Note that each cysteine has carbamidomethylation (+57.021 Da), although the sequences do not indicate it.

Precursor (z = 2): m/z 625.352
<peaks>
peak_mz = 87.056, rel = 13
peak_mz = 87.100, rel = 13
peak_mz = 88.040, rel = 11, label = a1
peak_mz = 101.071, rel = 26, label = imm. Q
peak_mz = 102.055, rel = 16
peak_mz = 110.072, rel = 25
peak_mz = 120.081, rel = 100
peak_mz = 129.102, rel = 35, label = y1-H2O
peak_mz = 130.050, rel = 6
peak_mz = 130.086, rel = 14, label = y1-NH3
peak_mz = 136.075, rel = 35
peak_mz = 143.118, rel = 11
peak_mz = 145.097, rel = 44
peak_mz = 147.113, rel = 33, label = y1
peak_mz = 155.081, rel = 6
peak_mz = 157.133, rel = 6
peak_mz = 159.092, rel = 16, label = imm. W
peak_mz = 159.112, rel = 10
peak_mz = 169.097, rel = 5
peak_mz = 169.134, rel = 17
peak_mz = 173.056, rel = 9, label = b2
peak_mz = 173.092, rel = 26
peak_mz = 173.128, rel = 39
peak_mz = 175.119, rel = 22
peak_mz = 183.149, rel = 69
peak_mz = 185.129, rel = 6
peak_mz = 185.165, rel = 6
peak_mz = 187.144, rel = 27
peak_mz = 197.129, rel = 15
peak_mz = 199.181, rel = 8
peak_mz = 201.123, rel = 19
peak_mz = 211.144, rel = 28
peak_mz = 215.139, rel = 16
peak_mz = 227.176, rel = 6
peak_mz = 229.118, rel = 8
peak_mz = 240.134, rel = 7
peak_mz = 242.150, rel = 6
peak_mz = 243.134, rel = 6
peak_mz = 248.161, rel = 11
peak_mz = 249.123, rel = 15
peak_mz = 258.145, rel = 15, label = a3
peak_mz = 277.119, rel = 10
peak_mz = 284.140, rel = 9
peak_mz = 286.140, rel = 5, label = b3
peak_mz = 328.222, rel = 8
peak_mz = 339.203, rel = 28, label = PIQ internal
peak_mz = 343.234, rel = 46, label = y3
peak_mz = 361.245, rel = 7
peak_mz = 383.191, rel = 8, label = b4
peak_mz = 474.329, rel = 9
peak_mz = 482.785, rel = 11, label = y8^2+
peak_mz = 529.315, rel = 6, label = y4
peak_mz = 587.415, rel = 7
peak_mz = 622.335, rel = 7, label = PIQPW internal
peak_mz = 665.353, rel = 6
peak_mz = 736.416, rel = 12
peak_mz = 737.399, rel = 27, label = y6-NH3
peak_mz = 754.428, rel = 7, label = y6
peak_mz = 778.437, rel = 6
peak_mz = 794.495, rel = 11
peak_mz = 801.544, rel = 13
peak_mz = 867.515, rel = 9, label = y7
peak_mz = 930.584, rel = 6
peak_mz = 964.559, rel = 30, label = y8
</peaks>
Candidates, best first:
* N(deam)GIPIQPWPVK (0.98)
Chemical formula: C60H92N14O15 | Calculated monoisotopic mass: 1248.6867 Da | Cleavages seen: 7 of 10 | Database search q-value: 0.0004 | Source protein: 2'-5'-oligoadenylate synthase 3 (OAS3, Q9Y6K5) | Species: Homo sapiens | Measured neutral mass: 1248.689 Da | Residues the ladder does not order: N1-G2, Q6-P7, P9-V10

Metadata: Origin (species): Homo sapiens. Sample conditions: strain: RT-112; material: cultured cells; genotype: empty vector control; health: urothelial carcinoma; medium: DMEM GlutaMAX with 10% fetal calf serum. Cleavage enzyme: trypsin. Mass spectrometer Q Exactive, fragmentation HCD.